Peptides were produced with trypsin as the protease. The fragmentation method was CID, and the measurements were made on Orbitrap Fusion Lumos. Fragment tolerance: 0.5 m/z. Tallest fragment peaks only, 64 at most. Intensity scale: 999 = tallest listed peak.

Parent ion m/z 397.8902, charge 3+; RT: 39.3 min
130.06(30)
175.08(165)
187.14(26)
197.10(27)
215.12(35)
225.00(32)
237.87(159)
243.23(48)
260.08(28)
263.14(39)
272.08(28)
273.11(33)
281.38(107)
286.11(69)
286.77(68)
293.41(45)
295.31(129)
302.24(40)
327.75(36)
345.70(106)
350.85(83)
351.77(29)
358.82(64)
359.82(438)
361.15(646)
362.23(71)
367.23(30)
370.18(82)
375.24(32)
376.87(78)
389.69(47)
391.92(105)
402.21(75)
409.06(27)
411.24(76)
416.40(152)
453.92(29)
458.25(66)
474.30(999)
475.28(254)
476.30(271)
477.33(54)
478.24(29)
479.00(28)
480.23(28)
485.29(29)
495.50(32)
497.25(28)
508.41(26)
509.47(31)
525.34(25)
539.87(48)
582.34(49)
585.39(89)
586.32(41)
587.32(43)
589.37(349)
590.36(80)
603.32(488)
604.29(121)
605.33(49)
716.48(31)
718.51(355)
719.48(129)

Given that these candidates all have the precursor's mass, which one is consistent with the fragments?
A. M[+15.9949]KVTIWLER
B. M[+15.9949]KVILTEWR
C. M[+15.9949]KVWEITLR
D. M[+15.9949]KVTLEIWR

Answer: D

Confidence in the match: 99%
Explained peaks:
175.08,y1
237.87,y3++
295.31,b5++
302.24,y4++
350.85,b6-H2O++
358.82,y5++
359.82,b6++
361.15,y2
362.23,y2 isotope
375.24,b3
391.92,precursor-H2O+++
416.40,b7++
474.30,y3
475.28,y3 isotope
476.30,b4
477.33,b4 isotope
589.37,b5
590.36,b5 isotope
603.32,y4
604.29,y4 isotope
716.48,y5
718.51,b6
719.48,b6 isotope